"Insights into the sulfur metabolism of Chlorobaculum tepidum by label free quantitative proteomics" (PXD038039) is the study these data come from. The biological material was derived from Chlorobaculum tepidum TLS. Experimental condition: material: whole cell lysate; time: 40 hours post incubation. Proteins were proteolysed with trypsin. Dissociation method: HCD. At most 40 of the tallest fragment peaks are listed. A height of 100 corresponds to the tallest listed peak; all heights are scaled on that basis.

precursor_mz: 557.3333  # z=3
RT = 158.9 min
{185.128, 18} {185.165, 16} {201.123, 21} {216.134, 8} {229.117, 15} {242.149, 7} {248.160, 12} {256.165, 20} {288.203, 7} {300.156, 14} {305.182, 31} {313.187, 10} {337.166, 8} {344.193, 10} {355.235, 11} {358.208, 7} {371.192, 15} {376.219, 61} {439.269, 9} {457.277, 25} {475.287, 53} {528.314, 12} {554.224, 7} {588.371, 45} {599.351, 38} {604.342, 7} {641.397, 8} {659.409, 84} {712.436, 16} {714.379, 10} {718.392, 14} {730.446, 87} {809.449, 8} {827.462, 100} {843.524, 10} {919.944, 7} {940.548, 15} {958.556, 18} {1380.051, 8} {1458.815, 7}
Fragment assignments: 185.128 = int(IA); 201.123 = int(LD-CO); 216.134 = b2; 229.117 = int(LD); 242.149 = int(QI); 248.160 = y2; 256.165 = int(IAA); 300.156 = int(ALD); 305.182 = y3; 313.187 = int(QIA); 344.193 = b3; 355.235 = int(AALV); 358.208 = y4-H2O; 371.192 = int(AALD); 376.219 = y4; 439.269 = b4-H2O; 457.277 = b4; 475.287 = y5; 528.314 = b5; 588.371 = y6; 599.351 = b6; 641.397 = y7-H2O; 659.409 = y7; 712.436 = b7; 730.446 = y8; 809.449 = b8-H2O; 827.462 = b8; 843.524 = y9; 940.548 = b9; 958.556 = y10
Candidate peptides:
- SKQIAALDIAALVAGTK 99%
PTMs: none | Molecular formula: C74H132N20O23 | Mass error: +0.4 ppm | Bond coverage: 14 of 16 | Measured neutral mass: 1668.978 Da | Order not shown by the fragments: S1-K2, T16-K17